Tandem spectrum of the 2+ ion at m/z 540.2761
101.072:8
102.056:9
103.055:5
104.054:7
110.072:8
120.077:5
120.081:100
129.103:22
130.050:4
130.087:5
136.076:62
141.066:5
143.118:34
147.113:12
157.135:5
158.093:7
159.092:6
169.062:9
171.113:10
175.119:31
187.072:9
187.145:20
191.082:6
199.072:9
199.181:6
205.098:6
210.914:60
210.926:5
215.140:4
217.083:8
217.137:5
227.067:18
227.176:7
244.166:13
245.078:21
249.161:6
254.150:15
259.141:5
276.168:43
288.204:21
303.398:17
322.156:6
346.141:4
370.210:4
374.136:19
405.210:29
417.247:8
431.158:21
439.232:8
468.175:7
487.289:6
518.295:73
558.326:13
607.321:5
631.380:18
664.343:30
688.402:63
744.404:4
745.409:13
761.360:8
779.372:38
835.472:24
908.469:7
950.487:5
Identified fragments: y1 +R 175.119, y2 +T 276.168, y3 +E 405.210, y4 +I 518.295, y5 +L 631.380, y6 +G 688.402, y7 +F 835.472, b2 +ED 245.078, y1-NH3 158.093, y2-NH3 259.141, b2-H2O 227.067, b3-H2O 374.136, b4-H2O 431.158, a1 102.056, a2 217.083, GL-CO internal 143.118, GL internal 171.113, LI-CO internal 199.181, FG internal 205.098, LI internal 227.176, F immonium 120.081
Proposed sequence: EDFGLIETR
Conf.: 99%
Mods: none; Molecular formula: C47H74N12O17; Error: +7.5 ppm; Bond coverage: 7 of 8; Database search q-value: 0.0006; Neutral mass: 1078.538 Da; Order taken from the database: E1-D2

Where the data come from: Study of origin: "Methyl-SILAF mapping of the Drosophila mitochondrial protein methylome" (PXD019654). Sample: Drosophila melanogaster. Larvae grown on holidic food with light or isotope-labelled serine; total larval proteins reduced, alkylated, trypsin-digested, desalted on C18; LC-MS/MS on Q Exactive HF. Digestion of the proteins employed trypsin. Tandem mass spectra were obtained by HCD.